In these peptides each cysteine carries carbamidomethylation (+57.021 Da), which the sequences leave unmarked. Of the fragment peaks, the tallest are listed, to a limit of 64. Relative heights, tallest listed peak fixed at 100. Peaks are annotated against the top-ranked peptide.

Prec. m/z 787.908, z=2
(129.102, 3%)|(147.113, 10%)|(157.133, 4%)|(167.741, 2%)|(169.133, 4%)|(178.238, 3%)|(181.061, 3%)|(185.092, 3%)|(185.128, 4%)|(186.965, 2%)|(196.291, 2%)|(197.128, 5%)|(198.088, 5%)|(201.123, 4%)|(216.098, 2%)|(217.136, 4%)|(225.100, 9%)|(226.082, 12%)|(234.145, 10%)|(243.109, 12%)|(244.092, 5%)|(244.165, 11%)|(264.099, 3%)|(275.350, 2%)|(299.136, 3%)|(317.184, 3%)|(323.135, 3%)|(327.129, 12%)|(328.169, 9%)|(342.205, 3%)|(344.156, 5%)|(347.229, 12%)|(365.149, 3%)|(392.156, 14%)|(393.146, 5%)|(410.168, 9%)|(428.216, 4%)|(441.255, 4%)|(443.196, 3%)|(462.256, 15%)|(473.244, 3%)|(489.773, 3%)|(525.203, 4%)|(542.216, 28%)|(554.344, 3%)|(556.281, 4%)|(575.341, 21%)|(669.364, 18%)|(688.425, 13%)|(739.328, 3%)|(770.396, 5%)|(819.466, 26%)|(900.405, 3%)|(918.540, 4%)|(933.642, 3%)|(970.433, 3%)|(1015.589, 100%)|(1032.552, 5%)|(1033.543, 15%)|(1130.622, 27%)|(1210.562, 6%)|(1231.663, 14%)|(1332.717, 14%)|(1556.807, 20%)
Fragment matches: {"147.113": "y1+", "234.145": "y2+", "347.229": "y3+", "462.256": "y4+", "575.341": "y5+", "688.425": "y6+", "819.466": "y7+", "918.540": "y8+", "1015.589": "y9+", "1130.622": "y10+", "1231.663": "y11+", "1332.717": "y12+", "243.109": "b2+", "344.156": "b3+", "129.102": "y1-H2O+", "225.100": "b2-H2O+", "226.082": "b2-NH3+", "327.129": "b3-NH3+", "542.216": "b5-H2O+", "739.328": "b7-NH3+", "169.133": "internal-PV-CO", "197.128": "internal-PV", "198.088": "internal-NT-H2O", "201.123": "internal-LS", "216.098": "internal-NT", "328.169": "internal-PVM", "342.205": "internal-ILD", "441.255": "internal-PVMI", "443.196": "internal-DPVM", "473.244": "internal-MILD", "669.364": "internal-PVMILD"}
Proposed peptide: QNTTDPVMILDLSK (confidence 0.99)
Chemical formula: C67H115N17O24S
Matched intensity: 71%
Bond coverage: 12 of 13
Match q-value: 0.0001
Measured neutral mass: 1573.801 Da

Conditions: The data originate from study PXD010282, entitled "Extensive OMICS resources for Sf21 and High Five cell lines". Organisms in this study: Spodoptera frugiperda and Trichoplusia ni. Recorded for this sample: strain: High Five; material: cells; extract: tryptic peptides, high pH reversed-phase prefractionated; method: MaxQuant Andromeda peak list, HCD FTMS. The peptides come from proteins digested with trypsin. These are deconvoluted peaks, so an ion of higher charge, the precursor included, can appear at its 1+ m/z.